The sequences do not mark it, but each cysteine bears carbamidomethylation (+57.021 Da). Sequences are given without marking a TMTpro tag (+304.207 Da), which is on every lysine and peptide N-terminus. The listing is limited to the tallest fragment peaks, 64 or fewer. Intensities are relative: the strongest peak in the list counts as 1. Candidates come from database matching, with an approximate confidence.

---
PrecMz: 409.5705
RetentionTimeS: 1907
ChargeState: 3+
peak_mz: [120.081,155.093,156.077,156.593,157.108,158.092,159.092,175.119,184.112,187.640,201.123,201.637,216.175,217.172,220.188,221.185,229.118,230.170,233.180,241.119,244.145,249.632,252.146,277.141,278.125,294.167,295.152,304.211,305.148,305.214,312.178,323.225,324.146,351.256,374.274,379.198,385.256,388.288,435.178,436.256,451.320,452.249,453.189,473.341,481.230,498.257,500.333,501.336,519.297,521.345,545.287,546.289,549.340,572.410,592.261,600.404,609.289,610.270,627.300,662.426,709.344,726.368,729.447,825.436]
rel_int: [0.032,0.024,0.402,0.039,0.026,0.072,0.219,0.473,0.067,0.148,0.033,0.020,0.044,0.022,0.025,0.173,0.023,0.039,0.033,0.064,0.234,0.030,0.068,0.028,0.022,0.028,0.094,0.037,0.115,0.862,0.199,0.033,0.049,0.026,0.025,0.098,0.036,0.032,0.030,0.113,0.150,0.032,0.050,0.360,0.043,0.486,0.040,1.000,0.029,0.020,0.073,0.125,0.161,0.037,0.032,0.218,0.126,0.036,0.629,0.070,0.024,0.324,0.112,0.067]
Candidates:
  PVVEWHR - 99%
Modified residues: only the fixed ones
Chemical formula: C51[13C]7H88N14[15N]2O13
Monoisotopic mass: 1225.6892 Da
Mass error: +0.4 ppm
Intensity explained: 70%
Protein match: ADP-dependent glucokinase (Adpgk, Q8VDL4)
Organism: Mus musculus
Stretches of unproven order: none
Matched peaks:
156.593: y2++
157.108: y1-H2O
158.092: y1-NH3
159.092: Imm-W
175.119: y1
201.123: internal VE-CO
229.118: internal VE
241.119: y3-NH3++
249.632: y3++
294.167: y2-H2O
295.152: y2-NH3
305.148: y4-H2O++
305.214: whole tag
312.178: y2
324.146: internal WH
374.274: a1
435.178: internal EWH-H2O
453.189: internal EWH
473.341: a2
481.230: y3-NH3
498.257: y3
501.336: b2
572.410: a3
600.404: b3
609.289: y4-H2O
610.270: y4-NH3
627.300: y4
709.344: y5-NH3
726.368: y5
729.447: b4
825.436: y6

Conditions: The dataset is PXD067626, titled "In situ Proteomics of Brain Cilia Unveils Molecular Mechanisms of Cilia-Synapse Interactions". Species of origin: Mus musculus. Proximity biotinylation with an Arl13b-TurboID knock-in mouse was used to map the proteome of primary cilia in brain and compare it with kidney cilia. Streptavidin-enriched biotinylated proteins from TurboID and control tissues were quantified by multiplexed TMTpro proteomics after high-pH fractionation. Sample conditions: extract: streptavidin-enriched biotinylated proteins; fraction: fraction 7. The enzyme used for digestion was trypsin. Fragment ions were generated by HCD.